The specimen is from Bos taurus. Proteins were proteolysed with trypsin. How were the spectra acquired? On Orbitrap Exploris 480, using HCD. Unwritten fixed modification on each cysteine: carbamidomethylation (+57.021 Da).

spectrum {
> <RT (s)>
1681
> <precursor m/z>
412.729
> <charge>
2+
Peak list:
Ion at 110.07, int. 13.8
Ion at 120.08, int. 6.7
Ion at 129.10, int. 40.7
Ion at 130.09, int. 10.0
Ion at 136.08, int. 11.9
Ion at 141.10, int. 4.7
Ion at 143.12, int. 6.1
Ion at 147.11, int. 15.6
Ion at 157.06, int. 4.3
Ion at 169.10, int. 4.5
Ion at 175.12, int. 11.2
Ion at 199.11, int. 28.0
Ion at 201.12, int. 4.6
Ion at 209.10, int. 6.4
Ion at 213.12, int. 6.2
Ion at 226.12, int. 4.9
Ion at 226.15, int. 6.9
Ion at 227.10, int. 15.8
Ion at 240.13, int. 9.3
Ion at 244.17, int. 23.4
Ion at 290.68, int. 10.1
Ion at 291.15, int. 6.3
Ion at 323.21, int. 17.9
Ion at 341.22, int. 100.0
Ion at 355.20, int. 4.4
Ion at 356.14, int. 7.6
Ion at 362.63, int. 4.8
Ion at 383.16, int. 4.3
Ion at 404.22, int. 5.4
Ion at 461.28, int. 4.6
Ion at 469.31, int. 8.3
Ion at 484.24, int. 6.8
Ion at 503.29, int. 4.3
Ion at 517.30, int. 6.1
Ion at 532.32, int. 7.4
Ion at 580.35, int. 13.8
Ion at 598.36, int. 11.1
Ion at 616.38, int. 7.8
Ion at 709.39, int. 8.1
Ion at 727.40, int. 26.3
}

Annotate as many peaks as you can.
147.11 → y_1
244.17 → y_2
341.22 → y_3
469.31 → y_4
598.36 → y_5
727.40 → y_6
227.10 → b_2
356.14 → b_3
484.24 → b_4
291.15 → b_5(2+)
129.10 → y_1-H2O
130.09 → y_1-NH3
226.15 → y_2-H2O
323.21 → y_3-H2O
580.35 → y_5-H2O
290.68 → y_5-H2O(2+)
709.39 → y_6-H2O
355.20 → y_6-H2O(2+)
199.11 → a_2

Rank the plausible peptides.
{"PEEKPPK": "99%"}

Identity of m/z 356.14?
At m/z 356.14 the ion is b_3, which denotes the first 3 residues (PEE), charge 1+.

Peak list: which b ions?
b2, b3, b4 and b5.

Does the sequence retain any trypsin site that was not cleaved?
No, none.

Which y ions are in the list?
y1, y2, y3, y4, y5 and y6.